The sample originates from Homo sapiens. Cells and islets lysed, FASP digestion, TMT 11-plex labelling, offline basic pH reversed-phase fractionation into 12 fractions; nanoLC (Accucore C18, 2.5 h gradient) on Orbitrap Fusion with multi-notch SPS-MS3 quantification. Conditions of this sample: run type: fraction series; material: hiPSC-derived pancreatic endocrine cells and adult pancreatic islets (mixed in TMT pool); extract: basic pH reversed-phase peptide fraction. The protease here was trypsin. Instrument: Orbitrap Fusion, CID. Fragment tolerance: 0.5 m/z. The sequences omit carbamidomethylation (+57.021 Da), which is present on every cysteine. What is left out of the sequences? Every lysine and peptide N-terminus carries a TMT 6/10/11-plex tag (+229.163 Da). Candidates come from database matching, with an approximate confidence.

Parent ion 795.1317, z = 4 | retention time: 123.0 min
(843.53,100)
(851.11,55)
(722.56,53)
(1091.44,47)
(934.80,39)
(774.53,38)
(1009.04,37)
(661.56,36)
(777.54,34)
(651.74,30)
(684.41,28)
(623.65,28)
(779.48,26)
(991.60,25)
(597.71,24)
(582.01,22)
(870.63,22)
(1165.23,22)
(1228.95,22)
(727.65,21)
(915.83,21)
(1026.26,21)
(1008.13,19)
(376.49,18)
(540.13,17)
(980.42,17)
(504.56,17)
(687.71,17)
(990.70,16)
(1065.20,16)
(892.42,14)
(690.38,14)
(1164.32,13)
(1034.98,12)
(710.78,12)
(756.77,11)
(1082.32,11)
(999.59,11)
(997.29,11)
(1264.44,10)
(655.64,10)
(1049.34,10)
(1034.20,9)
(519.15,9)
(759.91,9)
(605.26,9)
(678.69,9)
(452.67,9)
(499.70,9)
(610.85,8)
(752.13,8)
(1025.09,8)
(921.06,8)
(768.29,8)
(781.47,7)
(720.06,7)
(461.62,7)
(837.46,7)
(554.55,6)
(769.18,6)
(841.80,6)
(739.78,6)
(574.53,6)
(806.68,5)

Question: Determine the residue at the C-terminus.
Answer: Lysine, symbol K.

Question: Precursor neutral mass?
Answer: Neutral mass = 4 × (m/z − 1.00728) = 3176.498 Da.

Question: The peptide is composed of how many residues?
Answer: 23 amino acid residues.

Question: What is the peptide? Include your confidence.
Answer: NTEISFQLGEEFDETTADDRNCK
Confidence: confident
Next best: none found

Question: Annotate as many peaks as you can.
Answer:
mz,ion
851.11,y12^2
934.80,b14^2
774.53,b5
777.54,y11^2
870.63,b13^2
915.83,y13^2
376.49,y1
980.42,y14^2
1065.20,y16^2
1264.44,b20^2
768.29,y11-H2O^2
720.06,y10^2
554.55,y7^2
841.80,y12-H2O^2
739.78,b11^2
574.53,b3
806.68,y4

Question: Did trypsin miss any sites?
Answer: 1 missed, following R20.

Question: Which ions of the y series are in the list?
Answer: y1, y4, y7, y10, y11, y12, y13, y14 and y16.